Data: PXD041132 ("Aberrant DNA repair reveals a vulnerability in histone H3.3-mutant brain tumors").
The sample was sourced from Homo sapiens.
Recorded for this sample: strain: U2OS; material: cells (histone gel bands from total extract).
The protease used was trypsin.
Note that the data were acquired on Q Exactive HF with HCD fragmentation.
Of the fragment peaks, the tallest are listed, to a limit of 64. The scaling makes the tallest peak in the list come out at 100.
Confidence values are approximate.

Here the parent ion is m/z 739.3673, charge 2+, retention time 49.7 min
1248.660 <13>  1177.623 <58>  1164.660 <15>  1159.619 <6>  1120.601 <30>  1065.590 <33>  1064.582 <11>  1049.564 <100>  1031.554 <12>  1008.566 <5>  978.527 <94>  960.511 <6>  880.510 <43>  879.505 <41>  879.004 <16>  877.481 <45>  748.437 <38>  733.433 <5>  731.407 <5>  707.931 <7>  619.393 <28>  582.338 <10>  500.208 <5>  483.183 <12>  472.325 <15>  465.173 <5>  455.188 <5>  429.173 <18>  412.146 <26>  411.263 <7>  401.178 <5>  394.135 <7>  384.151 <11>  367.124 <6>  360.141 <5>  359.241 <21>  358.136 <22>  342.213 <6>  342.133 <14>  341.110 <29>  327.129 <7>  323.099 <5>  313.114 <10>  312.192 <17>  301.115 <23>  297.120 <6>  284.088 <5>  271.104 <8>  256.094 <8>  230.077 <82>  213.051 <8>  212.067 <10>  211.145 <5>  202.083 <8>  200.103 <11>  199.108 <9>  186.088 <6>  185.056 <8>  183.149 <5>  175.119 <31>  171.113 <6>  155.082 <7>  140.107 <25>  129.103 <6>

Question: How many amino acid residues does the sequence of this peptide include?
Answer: The peptide is 13 residues long.

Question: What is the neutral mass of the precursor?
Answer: Mass (neutral) 1476.720 Da, computed as (m/z − 1.00728) × 2.

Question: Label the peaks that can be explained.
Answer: y1 +R at 175.119 | y2 +K(+56.03) at 359.241 | y3 +I at 472.325 | y4 +F at 619.393 | y5 +E at 748.437 | y6 +E at 877.481 | y7 +T at 978.527 | y8 +A at 1049.564 | y9 +A at 1120.601 | y10 +G at 1177.623 | y11 +A at 1248.660 | b2 +DN at 230.077 | b3 +A at 301.115 | b4 +G at 358.136 | b5 +A at 429.173 | b6 +A at 500.208 | y2-NH3 at 342.213 | y5-NH3 at 731.407 | y7-H2O at 960.511 | y8-H2O at 1031.554 | y10-H2O at 1159.619 | b2-H2O at 212.067 | b2-NH3 at 213.051 | b3-NH3 at 284.088 | b4-NH3 at 341.110 | b5-NH3 at 412.146 | b6-NH3 at 483.183 | a2 at 202.083 | a5 at 401.178 | NA internal at 186.088 | AGA internal at 200.103 | TEE-H2O internal at 342.133 | TEE internal at 360.141

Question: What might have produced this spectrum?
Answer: DNAGAATEEFIK(+56.03)R (strong)